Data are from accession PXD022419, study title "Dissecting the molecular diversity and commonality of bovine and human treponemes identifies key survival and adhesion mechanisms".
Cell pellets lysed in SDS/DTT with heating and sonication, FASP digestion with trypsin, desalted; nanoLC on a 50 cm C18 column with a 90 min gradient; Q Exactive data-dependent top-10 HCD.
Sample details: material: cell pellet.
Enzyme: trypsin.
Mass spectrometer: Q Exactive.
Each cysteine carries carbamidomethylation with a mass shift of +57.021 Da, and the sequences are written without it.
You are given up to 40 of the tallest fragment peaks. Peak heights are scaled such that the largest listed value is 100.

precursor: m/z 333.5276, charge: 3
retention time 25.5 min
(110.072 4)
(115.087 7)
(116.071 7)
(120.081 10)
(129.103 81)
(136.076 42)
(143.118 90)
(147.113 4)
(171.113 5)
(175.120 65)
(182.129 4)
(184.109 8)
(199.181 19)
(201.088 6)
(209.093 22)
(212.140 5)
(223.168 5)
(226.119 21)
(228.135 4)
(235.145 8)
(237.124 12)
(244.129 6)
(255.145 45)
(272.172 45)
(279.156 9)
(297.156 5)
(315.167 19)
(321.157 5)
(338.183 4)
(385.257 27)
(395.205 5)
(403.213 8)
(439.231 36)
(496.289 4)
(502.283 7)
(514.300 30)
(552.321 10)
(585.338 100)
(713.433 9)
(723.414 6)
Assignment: GIDKAELPR
ID confidence: very strong
Chemical formula: C43H75N13O14
Calculated mass: 997.5556 Da
Intensity explained: 56%
Bond coverage: 7 of 8
Protein: 2,3-bisphosphoglycerate-dependent phosphoglycerate mutase (gpmA, A0AA87NRU3)
Precursor neutral mass: 997.561 Da
Explained peaks:
- 143.12: a2
- 171.11: b2
- 175.12: y1
- 201.09: internal AE
- 244.13: internal DK
- 255.15: y2-NH3
- 272.17: y2
- 315.17: internal DKA
- 385.26: y3
- 496.29: y4-H2O
- 514.30: y4
- 585.34: y5
- 713.43: y6